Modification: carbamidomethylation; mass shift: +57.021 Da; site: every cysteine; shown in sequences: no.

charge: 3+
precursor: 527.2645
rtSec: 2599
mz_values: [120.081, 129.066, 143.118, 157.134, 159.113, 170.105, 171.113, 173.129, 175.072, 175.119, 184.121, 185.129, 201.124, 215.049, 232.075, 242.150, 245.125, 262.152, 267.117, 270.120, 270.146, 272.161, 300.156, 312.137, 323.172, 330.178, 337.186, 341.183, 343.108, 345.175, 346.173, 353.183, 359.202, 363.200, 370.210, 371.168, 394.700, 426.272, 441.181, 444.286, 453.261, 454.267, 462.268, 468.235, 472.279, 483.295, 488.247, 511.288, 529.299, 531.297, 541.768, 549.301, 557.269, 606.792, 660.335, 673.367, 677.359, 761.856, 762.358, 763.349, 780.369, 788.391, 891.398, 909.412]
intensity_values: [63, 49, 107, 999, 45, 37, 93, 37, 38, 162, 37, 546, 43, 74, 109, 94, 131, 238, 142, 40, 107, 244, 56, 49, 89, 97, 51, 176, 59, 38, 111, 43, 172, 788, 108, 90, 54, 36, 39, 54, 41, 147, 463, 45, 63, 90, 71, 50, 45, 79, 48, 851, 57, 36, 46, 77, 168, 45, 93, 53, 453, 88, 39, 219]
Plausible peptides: {"[+43.0058]-ISSIGLECQSVTSR": "90%"}
Modified residues: carbamylation on the N-terminus; Calculated monoisotopic mass: 1578.7672 Da; Error: +2.8 ppm; Protein's organism: Homo sapiens; Precursor neutral mass: 1578.772 Da; Order taken from the database: I1-C8
Matched peaks:
mz,ion
175.119,y1
245.125,y2-17
262.152,y2
300.156,internal GLE
330.178,y6-18^2+
345.175,internal SSIG
346.173,y3-17
363.200,y3
462.268,y4
549.301,y5
660.335,y6-17
677.359,y6

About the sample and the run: Sample species: Homo sapiens. Fragmented using HCD.